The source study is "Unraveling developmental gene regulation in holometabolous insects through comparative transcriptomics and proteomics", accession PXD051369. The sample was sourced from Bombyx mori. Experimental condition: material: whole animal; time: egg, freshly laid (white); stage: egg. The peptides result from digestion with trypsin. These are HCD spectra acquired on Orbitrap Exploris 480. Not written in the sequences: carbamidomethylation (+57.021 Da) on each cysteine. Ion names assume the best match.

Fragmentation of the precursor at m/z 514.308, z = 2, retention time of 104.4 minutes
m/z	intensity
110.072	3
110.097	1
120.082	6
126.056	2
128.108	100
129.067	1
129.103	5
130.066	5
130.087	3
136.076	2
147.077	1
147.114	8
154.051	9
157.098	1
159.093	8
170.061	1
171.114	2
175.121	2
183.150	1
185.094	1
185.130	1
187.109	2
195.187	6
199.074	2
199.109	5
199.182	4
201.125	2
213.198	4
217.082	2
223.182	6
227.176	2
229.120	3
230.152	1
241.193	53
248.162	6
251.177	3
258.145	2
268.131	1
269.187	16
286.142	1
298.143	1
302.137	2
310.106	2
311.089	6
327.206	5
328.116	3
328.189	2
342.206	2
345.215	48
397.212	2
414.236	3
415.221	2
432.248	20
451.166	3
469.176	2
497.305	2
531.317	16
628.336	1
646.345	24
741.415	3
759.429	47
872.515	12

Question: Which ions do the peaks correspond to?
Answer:
ion	m/z
y1+ +K	147.114
y2+ +T	248.162
y3+ +P	345.215
y4+ +S	432.248
y5+ +V	531.317
y6+ +D	646.345
y7+ +L	759.429
y8+ +L	872.515
b2+ +(ac)-LL	269.187
b4+ +LD	497.305
y1-H2O+	129.103
y1-NH3+	130.087
y2-H2O+	230.152
y3-H2O+	327.206
y3-NH3+	328.189
y4-H2O+	414.236
y4-NH3+	415.221
y6-H2O+	628.336
y7-H2O+	741.415
b2-H2O+	251.177
a1+	128.108
a2+	241.193
int(SP-CO)	157.098
int(PT-CO)	171.114
int(SP)	185.094
int(VS)	187.109
int(PT)	199.109
int(LL-CO)	199.182
int(LD-CO)	201.125
int(LL)	227.176
int(LD)	229.120
int(SPT-H2O)	268.131
int(SPT)	286.142
int(DVS)	302.137
int(LLD)	342.206

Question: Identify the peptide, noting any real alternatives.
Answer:
1. (ac)-LLLDVSPTK	probable, 85%

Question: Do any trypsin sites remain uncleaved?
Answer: It has none.